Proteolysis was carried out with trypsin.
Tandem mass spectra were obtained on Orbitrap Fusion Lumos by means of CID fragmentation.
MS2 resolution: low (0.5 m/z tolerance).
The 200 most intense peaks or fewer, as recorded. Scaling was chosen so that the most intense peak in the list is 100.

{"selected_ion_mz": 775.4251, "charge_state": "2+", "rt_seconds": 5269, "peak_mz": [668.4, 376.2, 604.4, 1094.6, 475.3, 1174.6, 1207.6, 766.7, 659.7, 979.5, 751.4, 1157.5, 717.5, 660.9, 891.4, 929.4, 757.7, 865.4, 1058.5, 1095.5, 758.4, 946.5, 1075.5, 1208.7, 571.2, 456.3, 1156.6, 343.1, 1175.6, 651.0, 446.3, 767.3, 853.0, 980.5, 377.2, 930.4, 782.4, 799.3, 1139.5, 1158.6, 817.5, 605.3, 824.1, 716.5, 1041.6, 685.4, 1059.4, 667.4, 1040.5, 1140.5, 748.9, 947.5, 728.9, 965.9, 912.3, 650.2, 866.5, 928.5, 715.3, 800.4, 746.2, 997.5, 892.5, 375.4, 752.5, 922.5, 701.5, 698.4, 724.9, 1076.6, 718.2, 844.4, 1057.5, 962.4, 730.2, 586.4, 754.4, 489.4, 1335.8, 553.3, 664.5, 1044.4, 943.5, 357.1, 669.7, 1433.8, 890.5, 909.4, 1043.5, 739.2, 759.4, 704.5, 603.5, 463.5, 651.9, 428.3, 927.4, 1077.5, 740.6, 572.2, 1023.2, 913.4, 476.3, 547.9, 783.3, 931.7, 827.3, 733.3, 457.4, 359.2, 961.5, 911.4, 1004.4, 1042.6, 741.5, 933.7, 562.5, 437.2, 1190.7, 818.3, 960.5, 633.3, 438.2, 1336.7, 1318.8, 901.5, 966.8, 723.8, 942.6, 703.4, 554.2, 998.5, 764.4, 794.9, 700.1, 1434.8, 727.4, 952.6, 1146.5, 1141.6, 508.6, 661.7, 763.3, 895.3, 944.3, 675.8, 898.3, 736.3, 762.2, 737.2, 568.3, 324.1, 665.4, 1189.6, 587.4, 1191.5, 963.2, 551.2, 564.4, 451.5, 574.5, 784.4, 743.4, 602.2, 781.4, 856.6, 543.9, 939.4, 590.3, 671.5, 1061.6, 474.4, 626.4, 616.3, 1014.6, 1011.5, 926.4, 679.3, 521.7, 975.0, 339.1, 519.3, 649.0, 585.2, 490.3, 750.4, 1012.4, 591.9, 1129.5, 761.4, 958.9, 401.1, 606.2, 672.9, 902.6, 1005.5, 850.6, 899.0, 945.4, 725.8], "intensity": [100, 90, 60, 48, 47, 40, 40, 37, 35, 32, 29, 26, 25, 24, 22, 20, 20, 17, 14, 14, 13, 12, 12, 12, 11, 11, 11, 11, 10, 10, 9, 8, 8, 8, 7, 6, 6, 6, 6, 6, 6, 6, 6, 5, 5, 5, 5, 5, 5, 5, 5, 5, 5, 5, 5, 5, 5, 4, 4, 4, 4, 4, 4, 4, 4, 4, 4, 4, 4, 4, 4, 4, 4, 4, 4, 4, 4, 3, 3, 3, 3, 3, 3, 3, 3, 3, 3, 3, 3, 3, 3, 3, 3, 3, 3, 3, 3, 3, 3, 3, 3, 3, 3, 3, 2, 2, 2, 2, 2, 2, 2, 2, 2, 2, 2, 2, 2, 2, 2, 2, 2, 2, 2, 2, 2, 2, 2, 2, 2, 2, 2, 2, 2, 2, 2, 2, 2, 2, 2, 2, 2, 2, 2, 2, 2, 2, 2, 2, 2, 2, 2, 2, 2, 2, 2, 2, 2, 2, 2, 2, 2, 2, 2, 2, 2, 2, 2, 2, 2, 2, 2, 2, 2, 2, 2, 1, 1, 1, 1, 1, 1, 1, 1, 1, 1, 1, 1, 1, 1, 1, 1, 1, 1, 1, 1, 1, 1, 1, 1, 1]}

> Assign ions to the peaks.
376.2	y1 +K[+229.1629]
475.3	y2 +V
604.4	y3 +E
751.4	y4 +F
865.4	y5 +N
979.5	y6 +N
1094.6	y7 +D
1207.6	y8 +L
1335.8	y9 +Q
668.4	y9++
343.1	b3 +TLQ
456.3	b4 +L
571.2	b5 +D
685.4	b6 +N
799.3	b7 +N
946.5	b8 +F
1075.5	b9 +E
1174.6	b10 +V
586.4	y3-H2O
961.5	y6-H2O
553.3	b5-H2O
782.4	b7-NH3
929.4	b8-NH3
1057.5	b9-H2O
1058.5	b9-NH3
1156.6	b10-H2O
1157.5	b10-NH3
428.3	a4
766.7	parent-H2O++
377.2	y1 M+1
476.3	y2 M+1
572.2	b5 M+1
605.3	y3 M+1
752.5	y4 M+1
783.3	b7-NH3 M+1
866.5	y5 M+1
930.4	b8-NH3 M+1
947.5	b8 M+1
980.5	y6 M+1
1059.4	b9-NH3 M+1
1095.5	y7 M+1
1158.6	b10-NH3 M+1
1175.6	b10 M+1
1208.7	y8 M+1
1336.7	y9 M+1

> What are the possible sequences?
TLQLDNNFEVK[+229.1629], 99%

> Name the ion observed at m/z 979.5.
What appears at m/z 979.5 is y6, namely the last 6 residues (NNFEVK), charge 1+.